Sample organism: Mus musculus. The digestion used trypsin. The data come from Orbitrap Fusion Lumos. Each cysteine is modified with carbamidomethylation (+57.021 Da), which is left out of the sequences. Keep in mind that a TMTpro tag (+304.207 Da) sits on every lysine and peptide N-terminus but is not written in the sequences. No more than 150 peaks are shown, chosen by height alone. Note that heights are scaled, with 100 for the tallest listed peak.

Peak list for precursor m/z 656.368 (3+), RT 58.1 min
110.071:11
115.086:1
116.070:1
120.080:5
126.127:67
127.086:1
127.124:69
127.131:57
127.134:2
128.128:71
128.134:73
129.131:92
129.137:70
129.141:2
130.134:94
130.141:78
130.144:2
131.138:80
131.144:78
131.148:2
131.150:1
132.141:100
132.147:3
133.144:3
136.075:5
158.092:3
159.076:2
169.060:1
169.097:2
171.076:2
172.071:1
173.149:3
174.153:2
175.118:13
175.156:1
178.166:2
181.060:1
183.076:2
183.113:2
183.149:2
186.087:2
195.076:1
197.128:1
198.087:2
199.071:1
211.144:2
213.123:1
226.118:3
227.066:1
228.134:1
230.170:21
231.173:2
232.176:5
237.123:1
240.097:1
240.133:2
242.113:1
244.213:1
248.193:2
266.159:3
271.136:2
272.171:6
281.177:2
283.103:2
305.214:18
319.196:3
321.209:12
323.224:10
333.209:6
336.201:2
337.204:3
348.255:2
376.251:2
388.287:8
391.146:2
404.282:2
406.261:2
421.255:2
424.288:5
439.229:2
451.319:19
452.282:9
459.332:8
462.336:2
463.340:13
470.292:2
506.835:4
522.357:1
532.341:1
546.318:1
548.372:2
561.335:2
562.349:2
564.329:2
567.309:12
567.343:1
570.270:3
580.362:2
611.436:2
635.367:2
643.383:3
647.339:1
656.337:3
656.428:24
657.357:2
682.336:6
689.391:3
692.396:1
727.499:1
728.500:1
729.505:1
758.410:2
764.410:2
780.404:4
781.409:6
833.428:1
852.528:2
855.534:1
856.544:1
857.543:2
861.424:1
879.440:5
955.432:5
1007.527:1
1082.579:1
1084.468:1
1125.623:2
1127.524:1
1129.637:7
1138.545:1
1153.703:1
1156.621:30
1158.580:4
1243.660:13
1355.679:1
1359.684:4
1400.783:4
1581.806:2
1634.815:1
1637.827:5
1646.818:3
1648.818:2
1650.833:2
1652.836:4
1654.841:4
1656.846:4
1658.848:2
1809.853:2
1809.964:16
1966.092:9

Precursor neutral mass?
The calculation (m/z − 1.00728) × 3 returns 1966.082 Da.

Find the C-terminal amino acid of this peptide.
K, that is, lysine.

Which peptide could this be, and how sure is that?
1. FN(deam)DGTDEKK | confident

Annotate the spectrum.
m/z 451.319: y1
m/z 506.835: y3(2+)
m/z 643.383: y6(2+)
m/z 1400.783: y7
m/z 758.410: y8(2+)
m/z 452.282: b1
m/z 567.309: b2
m/z 682.336: b3
m/z 955.432: b6
m/z 1084.468: b7
m/z 424.288: a1
m/z 120.080: imm(F)
m/z 305.214: cleaved tag
m/z 126.127: reporter ion
m/z 127.124: reporter ion
m/z 127.131: reporter ion
m/z 127.134: reporter ion
m/z 128.128: reporter ion
m/z 128.134: reporter ion
m/z 129.131: reporter ion
m/z 129.137: reporter ion
m/z 129.141: reporter ion
m/z 130.134: reporter ion
m/z 130.141: reporter ion
m/z 130.144: reporter ion
m/z 131.138: reporter ion
m/z 131.144: reporter ion
m/z 131.148: reporter ion
m/z 131.150: reporter ion
m/z 132.141: reporter ion
m/z 132.147: reporter ion
m/z 133.144: reporter ion

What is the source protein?
ATP synthase F(1) complex subunit alpha, mitochondrial (Atp5f1a, Q03265), residues 232 to 240.

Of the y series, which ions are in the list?
y1, y3, y6, y7 and y8.